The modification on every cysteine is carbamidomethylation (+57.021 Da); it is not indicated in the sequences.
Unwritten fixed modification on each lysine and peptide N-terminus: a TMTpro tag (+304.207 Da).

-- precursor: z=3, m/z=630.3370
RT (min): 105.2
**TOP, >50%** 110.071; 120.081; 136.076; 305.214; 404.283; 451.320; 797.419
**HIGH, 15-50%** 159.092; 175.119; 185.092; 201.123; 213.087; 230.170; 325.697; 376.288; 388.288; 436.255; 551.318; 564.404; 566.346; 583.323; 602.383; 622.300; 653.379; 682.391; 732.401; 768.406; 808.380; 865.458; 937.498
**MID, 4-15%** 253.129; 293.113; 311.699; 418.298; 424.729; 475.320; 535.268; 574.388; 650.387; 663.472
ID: MFVDLNPDSDK, probability 99%
Chemical formula: C71[13C]14H135N15[15N]4O26S | Monoisotopic mass: 1887.9897 Da | Matched intensity: 40% | Measured neutral mass: 1887.989 Da
Peak identities:
120.081,imm F
305.214,cleaved tag
436.255,b1
451.320,y1
566.346,y2
583.323,b2
653.379,y3
682.391,b3
768.406,y4
797.419,b4
865.458,y5

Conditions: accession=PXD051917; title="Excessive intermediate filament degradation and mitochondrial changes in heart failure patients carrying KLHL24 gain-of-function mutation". In terms of species, the sample is from Homo sapiens. Protease for the digest: trypsin. Acquired on Orbitrap Exploris 480 with HCD.